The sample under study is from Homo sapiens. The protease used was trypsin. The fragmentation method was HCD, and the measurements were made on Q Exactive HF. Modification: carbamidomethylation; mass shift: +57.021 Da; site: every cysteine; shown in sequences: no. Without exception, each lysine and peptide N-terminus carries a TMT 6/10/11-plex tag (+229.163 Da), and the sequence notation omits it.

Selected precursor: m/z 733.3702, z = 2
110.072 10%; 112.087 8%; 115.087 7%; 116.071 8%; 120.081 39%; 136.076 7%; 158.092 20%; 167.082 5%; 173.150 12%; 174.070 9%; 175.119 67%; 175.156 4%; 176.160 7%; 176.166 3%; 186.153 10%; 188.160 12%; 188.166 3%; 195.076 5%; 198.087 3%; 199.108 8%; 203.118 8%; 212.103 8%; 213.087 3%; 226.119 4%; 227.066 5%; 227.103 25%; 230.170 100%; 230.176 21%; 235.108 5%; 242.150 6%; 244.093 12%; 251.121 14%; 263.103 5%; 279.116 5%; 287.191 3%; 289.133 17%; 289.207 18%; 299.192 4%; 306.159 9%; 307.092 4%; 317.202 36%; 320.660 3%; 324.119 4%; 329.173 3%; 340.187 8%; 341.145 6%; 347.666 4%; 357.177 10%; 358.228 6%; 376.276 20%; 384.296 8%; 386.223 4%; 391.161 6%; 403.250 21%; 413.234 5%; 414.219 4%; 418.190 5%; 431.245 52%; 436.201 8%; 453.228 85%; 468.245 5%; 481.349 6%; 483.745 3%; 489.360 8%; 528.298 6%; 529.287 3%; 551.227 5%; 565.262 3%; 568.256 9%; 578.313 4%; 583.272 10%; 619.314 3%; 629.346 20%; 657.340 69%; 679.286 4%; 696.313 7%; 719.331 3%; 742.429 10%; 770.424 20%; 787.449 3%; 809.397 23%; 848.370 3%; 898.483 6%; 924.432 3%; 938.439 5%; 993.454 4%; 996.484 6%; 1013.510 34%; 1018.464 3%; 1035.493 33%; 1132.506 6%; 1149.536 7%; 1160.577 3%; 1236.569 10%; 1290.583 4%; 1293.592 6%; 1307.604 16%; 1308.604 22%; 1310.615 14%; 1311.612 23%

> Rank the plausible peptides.
SNPEIQDFMR (0.99)

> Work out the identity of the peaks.
112.087 = imm R-NH3, 120.081 = imm F, 158.092 = y1-NH3, 175.119 = y1, 199.108 = int(PE-CO), 212.103 = int(NP), 227.103 = int(PE), 230.170 = tag ion, 235.108 = int(DF-CO), 242.150 = int(IQ), 244.093 = int(QD), 251.121 = int(FM-CO), 263.103 = int(DF), 279.116 = int(FM), 289.133 = y2-NH3, 289.207 = a1, 306.159 = y2, 317.202 = b1, 340.187 = int(PEI), 341.145 = int(NPE), 357.177 = int(IQD), 391.161 = int(QDF), 403.250 = a2, 413.234 = b2-H2O, 414.219 = b2-NH3, 431.245 = b2, 436.201 = y3-NH3, 453.228 = y3, 468.245 = int(PEIQ), 528.298 = b3, 551.227 = y4-NH3, 568.256 = y4, 583.272 = int(PEIQD), 629.346 = a4, 657.340 = b4, 679.286 = y5-NH3, 696.313 = y5, 742.429 = a5, 770.424 = b5, 809.397 = y6, 898.483 = b6, 938.439 = y7, 996.484 = b7-NH3, 1013.510 = b7, 1018.464 = y8-NH3, 1035.493 = y8, 1132.506 = y9-NH3, 1149.536 = y9, 1160.577 = b8

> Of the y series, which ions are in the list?
y1, y2, y3, y4, y5, y6, y7, y8 and y9.

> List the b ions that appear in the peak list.
b1, b2, b3, b4, b5, b6, b7 and b8.

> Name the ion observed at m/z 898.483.
The peak at m/z 898.483 is assigned to b6, which represents the first 6 residues (SNPEIQ), charge 1+.